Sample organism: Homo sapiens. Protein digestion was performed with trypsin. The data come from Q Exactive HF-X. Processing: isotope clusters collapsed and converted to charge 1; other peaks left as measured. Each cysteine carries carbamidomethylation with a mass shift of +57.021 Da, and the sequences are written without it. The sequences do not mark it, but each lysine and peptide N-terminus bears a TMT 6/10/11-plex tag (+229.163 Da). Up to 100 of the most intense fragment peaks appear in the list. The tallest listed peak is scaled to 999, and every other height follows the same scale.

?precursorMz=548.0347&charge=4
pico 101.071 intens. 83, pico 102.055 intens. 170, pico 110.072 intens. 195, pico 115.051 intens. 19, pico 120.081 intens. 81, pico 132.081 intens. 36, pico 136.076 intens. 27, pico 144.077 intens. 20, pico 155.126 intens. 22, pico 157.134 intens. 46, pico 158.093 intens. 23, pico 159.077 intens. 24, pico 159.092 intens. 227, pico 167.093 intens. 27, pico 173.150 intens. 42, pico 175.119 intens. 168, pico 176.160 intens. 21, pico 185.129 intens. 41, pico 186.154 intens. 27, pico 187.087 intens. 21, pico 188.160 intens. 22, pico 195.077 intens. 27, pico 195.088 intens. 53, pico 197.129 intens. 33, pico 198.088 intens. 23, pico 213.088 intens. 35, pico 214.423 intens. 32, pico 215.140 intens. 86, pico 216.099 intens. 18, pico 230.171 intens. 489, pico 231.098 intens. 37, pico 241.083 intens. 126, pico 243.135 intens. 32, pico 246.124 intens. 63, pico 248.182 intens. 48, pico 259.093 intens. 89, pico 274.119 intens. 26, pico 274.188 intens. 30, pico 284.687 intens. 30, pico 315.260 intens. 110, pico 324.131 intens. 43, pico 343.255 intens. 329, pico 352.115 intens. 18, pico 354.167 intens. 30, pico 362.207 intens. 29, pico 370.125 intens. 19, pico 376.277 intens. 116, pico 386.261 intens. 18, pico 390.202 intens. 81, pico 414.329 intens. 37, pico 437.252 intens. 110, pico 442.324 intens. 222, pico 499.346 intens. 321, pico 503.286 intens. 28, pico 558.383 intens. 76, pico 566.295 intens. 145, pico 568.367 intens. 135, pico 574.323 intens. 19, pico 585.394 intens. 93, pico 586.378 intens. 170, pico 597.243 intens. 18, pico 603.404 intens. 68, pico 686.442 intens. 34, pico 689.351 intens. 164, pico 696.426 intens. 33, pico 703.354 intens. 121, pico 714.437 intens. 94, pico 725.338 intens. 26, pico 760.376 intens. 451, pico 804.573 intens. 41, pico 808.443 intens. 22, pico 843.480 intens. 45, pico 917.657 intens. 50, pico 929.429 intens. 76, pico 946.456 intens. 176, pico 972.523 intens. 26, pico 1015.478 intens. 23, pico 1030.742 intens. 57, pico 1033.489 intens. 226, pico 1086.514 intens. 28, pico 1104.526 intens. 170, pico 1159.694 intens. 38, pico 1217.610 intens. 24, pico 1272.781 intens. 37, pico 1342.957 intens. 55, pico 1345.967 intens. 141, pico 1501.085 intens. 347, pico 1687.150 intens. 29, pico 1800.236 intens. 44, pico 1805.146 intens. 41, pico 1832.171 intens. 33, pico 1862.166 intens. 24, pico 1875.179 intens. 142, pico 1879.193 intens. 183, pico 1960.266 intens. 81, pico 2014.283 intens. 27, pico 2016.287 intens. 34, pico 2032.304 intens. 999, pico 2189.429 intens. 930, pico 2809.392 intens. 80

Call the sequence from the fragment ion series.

The precursor is at m/z 548.0347, its charge is 4+, and its neutral mass is 2188.110 Da.

Starting from water plus a proton (19.018), the y series reads from the C-terminus:
y1 175.119: +156.101 = R
y2 274.188: +99.069 = V
y3 437.252: +163.064 = Y
y4 566.295: +129.043 = E
y5 703.354: +137.059 = H
y6 760.376: +57.022 = G
y7 946.456: +186.080 = W
y8 1033.489: +87.033 = S
y9 1104.526: +71.037 = A
y10 1217.610: +113.084 = L/I
Spacing between the final y ion and MH+: 971.51 = a gap, not read here

From the N-terminus, the b series, with one proton (1.007) as its origin:
b1 343.255: +342.248 = L/I with the terminal +229.16
b2 442.324: +99.069 = V
b3 499.346: +57.022 = G
b4 586.378: +87.032 = S
b5 714.437: +128.059 = Q
b6 843.480: +129.043 = E
b7 972.523: +129.043 = E

Peptide: LVGSQEELASWGHEYVR | calculated mass: 2188.112 Da. The ladders do not distinguish L from I.

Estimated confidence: very strong
Matched peaks: imm Q 101.071 | imm E 102.055 | imm H 110.072 | imm Y 136.076 | y(1)-17 158.093 | imm W 159.092 | y(1) 175.119 | tag ion 230.171 | y(2) 274.188 | a(1) 315.260 | int(GHE) 324.131 | b(1) 343.255 | a(2) 414.329 | y(3) 437.252 | b(2) 442.324 | b(3) 499.346 | a(4) 558.383 | y(4) 566.295 | b(4)-18 568.367 | b(4) 586.378 | a(5) 686.442 | b(5)-18 696.426 | y(5) 703.354 | b(5) 714.437 | y(6) 760.376 | b(6) 843.480 | y(7)-17 929.429 | y(7) 946.456 | b(7) 972.523 | y(8)-18 1015.478 | y(8) 1033.489 | y(9)-18 1086.514 | y(9) 1104.526 | y(10) 1217.610